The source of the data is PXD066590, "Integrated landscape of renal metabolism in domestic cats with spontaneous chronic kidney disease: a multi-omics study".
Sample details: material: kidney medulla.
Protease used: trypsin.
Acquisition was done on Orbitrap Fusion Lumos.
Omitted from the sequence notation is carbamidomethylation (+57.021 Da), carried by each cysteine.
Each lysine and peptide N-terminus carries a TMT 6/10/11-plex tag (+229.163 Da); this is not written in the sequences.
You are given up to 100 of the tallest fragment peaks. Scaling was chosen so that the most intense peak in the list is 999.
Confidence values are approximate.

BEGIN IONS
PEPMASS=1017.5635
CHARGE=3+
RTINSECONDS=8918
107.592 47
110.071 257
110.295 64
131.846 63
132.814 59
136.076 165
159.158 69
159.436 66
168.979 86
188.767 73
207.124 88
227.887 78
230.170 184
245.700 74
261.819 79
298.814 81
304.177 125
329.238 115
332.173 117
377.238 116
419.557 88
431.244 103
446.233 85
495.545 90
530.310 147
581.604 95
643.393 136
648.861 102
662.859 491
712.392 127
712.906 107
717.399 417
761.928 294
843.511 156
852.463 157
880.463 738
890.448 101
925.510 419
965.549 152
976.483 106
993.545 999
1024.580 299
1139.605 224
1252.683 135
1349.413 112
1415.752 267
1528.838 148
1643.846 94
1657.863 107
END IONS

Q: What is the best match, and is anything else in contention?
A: VTASEYLPPHVVIYIDVPVPEIQSR, almost certain

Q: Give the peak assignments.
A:
110.071,imm H
136.076,imm Y
230.170,cleaved tag
329.238,b1
332.173,int. PPH
431.244,int. PPHV
530.310,int. PPHVV
643.393,int. PPHVVI
662.859,b10 2+
712.392,b11 2+
717.399,b5
761.928,b12 2+
852.463,a6
880.463,b6
925.510,y8
965.549,a7
993.545,b7
1024.580,y9
1139.605,y10
1252.683,y11
1415.752,y12
1528.838,y13

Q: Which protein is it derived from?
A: NADH dehydrogenase [ubiquinone] 1 alpha subcomplex subunit 10, mitochondrial (NDUFA10, A0ABI7X5N5), residues 193 to 217.

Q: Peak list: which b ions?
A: b1, b5, b6, b7, b10, b11 and b12.

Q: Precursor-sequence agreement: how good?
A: Calculated m/z 1017.5636 implies an error of -0.1 ppm.